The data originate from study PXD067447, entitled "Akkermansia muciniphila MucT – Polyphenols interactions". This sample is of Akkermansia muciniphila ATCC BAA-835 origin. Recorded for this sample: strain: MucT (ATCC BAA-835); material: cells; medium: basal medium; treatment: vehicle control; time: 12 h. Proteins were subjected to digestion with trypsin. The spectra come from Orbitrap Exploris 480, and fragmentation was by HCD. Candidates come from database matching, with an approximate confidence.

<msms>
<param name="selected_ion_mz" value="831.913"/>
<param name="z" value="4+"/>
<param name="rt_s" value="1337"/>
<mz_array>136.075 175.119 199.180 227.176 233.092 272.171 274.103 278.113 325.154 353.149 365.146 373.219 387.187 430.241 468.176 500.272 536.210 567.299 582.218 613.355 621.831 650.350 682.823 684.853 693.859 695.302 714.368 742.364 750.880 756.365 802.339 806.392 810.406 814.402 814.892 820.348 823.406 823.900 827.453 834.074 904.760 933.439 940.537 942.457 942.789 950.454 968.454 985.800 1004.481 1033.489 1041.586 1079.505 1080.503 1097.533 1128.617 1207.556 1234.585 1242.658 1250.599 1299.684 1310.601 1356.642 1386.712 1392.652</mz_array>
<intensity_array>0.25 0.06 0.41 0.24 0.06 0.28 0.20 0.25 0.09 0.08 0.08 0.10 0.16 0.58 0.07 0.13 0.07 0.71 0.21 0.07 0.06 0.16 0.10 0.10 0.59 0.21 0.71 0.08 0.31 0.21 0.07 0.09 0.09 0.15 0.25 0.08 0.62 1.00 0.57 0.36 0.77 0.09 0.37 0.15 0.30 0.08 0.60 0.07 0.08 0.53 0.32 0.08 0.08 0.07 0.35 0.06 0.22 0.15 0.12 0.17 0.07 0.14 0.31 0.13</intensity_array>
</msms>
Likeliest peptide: ILSGELPDPDAVRPAEAEKEGASGESGTEREK - good
Modifications: none
Monoisotopic mass: 3323.6117 Da
Matched intensity: 26%
Bonds covered: 7 of 31
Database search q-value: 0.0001
Organism: Akkermansia muciniphila
Neutral mass: 3323.623 Da
Explained peaks:
904.760 y26+++
1033.489 y30+++
199.180 a2
834.074 y24+++
942.789 y27+++ isotope
227.176 b2
274.103 int(SGE)
387.187 int(EKE)
942.457 y27+++
1356.642 y26++
500.272 b5
1250.599 y24++
1080.503 y10 isotope
1079.505 y10
1004.481 y29+++
613.355 b6
1207.556 y12